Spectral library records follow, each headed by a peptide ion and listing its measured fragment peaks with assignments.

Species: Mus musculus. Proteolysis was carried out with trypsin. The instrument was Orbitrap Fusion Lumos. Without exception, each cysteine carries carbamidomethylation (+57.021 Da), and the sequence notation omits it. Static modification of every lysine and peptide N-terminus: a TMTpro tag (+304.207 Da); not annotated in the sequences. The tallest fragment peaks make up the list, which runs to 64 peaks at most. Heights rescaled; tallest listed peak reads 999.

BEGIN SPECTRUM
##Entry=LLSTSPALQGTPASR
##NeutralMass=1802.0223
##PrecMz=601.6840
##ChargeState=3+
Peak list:
	101.0711;111 "imm Q"
	110.0716;205
	115.0872;67
	116.0713;56
	136.0765;141
	141.1028;430 "internal PA-CO"
	153.0665;109
	157.0974;58 "internal SP-CO"
	158.0931;100 "y1-NH3"
	169.0979;635 "internal PA"
	171.0775;118
	175.1195;302 "y1"
	185.0928;81 "internal SP"
	215.6250;88 "y4++"
	230.1717;170
	240.0991;67
	242.1521;67 "internal LQ"
	245.1259;80 "y2-NH3"
	256.1302;161 "internal SPA"
	262.1527;57 "y2"
	282.1818;118 "internal PAL"
	305.2155;186 "cleaved tag"
	323.2268;93
	333.1891;59 "y3"
	341.1732;54
	342.2244;115
	349.6844;74 "y7-H2O++"
	385.7416;255
	390.3061;210 "a1"
	394.7453;127
	413.2159;325 "y4-NH3"
	418.3006;934 "b1"
	430.2421;525 "y4"
	451.3237;84
	531.2908;101 "y5"
	531.3845;718 "b2"
	544.2875;59
	570.3016;150 "y6-H2O"
	588.3118;999 "y6"
	618.4175;479 "b3"
	675.4410;53
	691.4658;65 "a4"
	698.3615;148 "y7-H2O"
	699.3450;344 "y7-NH3"
	701.4560;385 "b4-H2O"
	716.3716;739 "y7"
	719.4651;282 "b4"
	744.4620;61
	770.4831;117
	778.5039;98 "a5"
	788.4873;591 "b5-H2O"
	794.4156;58
	806.4979;496 "b5"
	811.4456;54 "y8-H2O"
	829.4553;393 "y8"
	883.4711;63 "y9-NH3"
	900.4965;238 "y9"
	946.6006;62
	974.5911;235 "b7"
	997.5518;210 "y10"
	1046.6140;95
	1047.6349;133
	1048.6372;155
	1049.6260;65
END SPECTRUM
Conf.: very high

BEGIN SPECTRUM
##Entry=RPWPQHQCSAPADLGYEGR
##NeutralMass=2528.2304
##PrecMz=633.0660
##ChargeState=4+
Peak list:
	101.0710;305 "imm Q"
	110.0717;487 "imm H"
	136.0760;177 "imm Y"
	141.1027;207 "internal AP-CO"
	169.0982;156 "internal AP"
	175.1206;166 "y1"
	230.1723;247
	232.1406;242 "y2"
	284.1251;432 "internal PAD"
	305.2153;150 "cleaved tag"
	362.2385;197
	375.2224;266
	412.2320;469 "b7+++"
	418.3023;192
	435.2389;228
	447.3283;105
	451.3209;167
	456.2453;192
	458.2468;548
	464.2506;212
	465.5751;155 "b8+++"
	471.2862;237
	475.3204;272
	484.7807;93
	485.2879;603 "b5++"
	485.7829;179
	488.5835;186
	489.3347;115
	494.5863;131 "b9+++"
	524.2457;140 "y4"
	539.8196;487
	553.8159;999 "b6++"
	562.3414;146
	565.3654;111
	579.3805;214
	581.2688;736 "y5"
	603.8464;117
	617.8427;445 "b7++"
	652.3630;130
	683.8591;127
	684.3807;112
	687.3979;143
	694.3558;658 "y6"
	697.8668;125 "b8++"
	698.3537;97
	727.3777;170
	732.3757;209 "b9-H2O++"
	732.8672;172 "b9-NH3++"
	741.3804;178 "b9++"
	762.9023;132
	767.8942;142 "b10-H2O++"
	776.9005;211 "b10++"
	777.4434;284
	791.4637;623
	809.3820;432 "y7"
	815.4558;93
	822.5115;94
	880.4211;368 "y8"
	969.5620;188 "b5"
	977.4725;767 "y9"
	1036.6223;100
	1104.6376;196
	1109.6534;443
	1110.6549;755
END SPECTRUM
Conf.: very high

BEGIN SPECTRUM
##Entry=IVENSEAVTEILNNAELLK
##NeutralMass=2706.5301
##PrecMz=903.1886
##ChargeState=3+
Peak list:
	102.0555;208 "imm E"
	143.1187;53
	183.1138;80 "internal VT-H2O"
	184.0731;51
	199.0727;90 "internal SE-H2O"
	199.1818;50
	201.1242;54 "internal VT"
	203.1034;50 "internal TE-CO"
	213.0881;54 "internal TE-H2O"
	217.0833;64 "internal SE"
	229.0940;110 "internal NN"
	230.1710;150
	231.0988;172 "internal TE"
	254.1514;195
	300.1308;75 "internal NNA"
	305.2152;137 "cleaved tag"
	344.1814;46 "internal TEI"
	380.7329;78
	388.2890;84
	390.3038;94 "a1"
	413.2188;65 "internal LNNA"
	415.2436;342
	418.3009;344 "b1"
	424.2481;308
	450.3182;51
	451.3217;999 "y1"
	470.7594;52
	474.7750;55
	479.7633;603
	488.7696;232
	515.2776;151
	517.3681;387 "b2"
	524.2883;419
	564.4064;697 "y2"
	573.8202;90
	606.8295;70
	615.3405;201
	624.3485;114
	646.4121;450 "b3"
	677.4904;369 "y3"
	679.8587;61
	732.4609;47 "a4"
	760.4570;438 "b4"
	788.5258;65 "y4-H2O"
	806.5323;272 "y4"
	829.4760;245 "b5-H2O"
	847.4849;252 "b5"
	877.5691;146 "y5"
	948.5447;46
	958.5192;78 "b6-H2O"
	976.5312;573 "b6"
	991.6098;98 "y6"
	1019.5782;52 "a7"
	1047.5663;734 "b7"
	1088.6466;47
	1105.6553;106 "y7"
	1146.6360;329 "b8"
	1230.6825;52
	1247.6860;66 "b9"
	1358.7271;73 "b10-H2O"
	1359.7067;50 "b10-NH3"
	1376.7362;83 "b10"
	1377.7336;84 "b10 isotope"
	1490.8064;55
END SPECTRUM
Conf.: very high

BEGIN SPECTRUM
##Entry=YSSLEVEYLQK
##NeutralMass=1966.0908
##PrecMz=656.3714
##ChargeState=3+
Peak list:
	101.0717;50 "imm Q"
	102.0555;248 "imm E"
	119.0502;36
	120.0817;33
	136.0763;580 "imm Y"
	148.0617;28
	175.1198;24
	183.1136;68 "internal SL-H2O"
	183.1498;23
	194.6490;30
	201.1252;35 "internal SL"
	229.1202;108 "internal EV"
	230.0781;119
	230.1712;134
	233.1823;35
	242.0780;27
	243.1346;41 "internal LE"
	249.1618;94
	281.1884;91
	281.6824;37 "y2-NH3++"
	293.1169;28 "internal EY"
	301.1161;103
	305.2159;108 "cleaved tag"
	369.2170;44
	388.2882;32
	442.7409;36
	451.3214;557 "y1"
	468.2801;107 "b1"
	492.2762;26
	537.3077;35
	555.3134;88 "b2"
	561.3676;74 "y2-H2O"
	562.3542;183 "y2-NH3"
	564.4028;65
	565.3041;33
	565.4125;88
	579.3812;375 "y2"
	614.3490;36 "a3"
	624.3381;166 "b3-H2O"
	642.3450;380 "b3"
	678.4979;40
	692.4679;164 "y3"
	727.4358;68 "a4"
	737.4220;73 "b4-H2O"
	755.4265;360 "b4"
	810.5486;34
	855.5215;50 "y4"
	856.4833;96 "a5"
	883.4797;63
	884.4722;999 "b5"
	898.5745;35
	983.5416;144 "b6"
	984.5569;84
	1112.5828;259 "b7"
	1275.6694;30
	1686.8809;27
END SPECTRUM
Conf.: very high

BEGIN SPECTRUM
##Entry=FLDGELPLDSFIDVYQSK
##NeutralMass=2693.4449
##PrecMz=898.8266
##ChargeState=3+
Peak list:
	101.0714;46 "imm Q"
	102.0557;55 "imm E"
	113.6008;33
	120.0812;286 "imm F"
	136.0762;222 "imm Y"
	183.1498;164 "internal LP-CO"
	201.0880;60
	211.1459;135 "internal LP"
	230.1713;122
	235.1097;36 "internal SF"
	292.1310;45 "internal YQ"
	305.2169;85 "cleaved tag"
	324.7029;46 "y3-H2O++"
	326.1724;324 "internal PLD"
	332.1267;72
	395.1948;257
	403.7162;49
	404.2865;59
	413.2043;80 "internal PLDS"
	424.2897;41 "a1"
	451.3217;270 "y1"
	452.2824;67 "b1"
	460.2597;103
	498.2396;43
	514.2723;42
	516.8032;108
	532.2765;64
	538.3536;471 "y2"
	542.2646;41
	560.2675;45
	565.3654;83 "b2"
	615.0085;33
	620.3581;87
	648.4039;38 "y3-H2O"
	649.3864;117 "y3-NH3"
	666.4183;236 "y3"
	671.4072;46
	677.3754;35
	680.3958;212 "b3"
	697.8785;45
	737.4248;114 "b4"
	770.6628;37
	788.3875;100
	806.4227;392
	829.4768;250 "y4"
	838.4711;100 "a5"
	865.4565;47
	866.4619;957 "b5"
	866.6724;65
	895.4536;114
	919.5095;408
	951.5529;99 "a6"
	961.5372;57 "b6-H2O"
	979.5453;999 "b6"
	981.5634;77
	1008.5197;47
	1032.5957;143
	1043.5817;103 "y6"
	1103.6238;155
	1149.3027;33
	1189.6907;43 "b8"
	1231.6909;44
	1304.7281;67 "b9"
	2210.9695;42
END SPECTRUM
Conf.: very high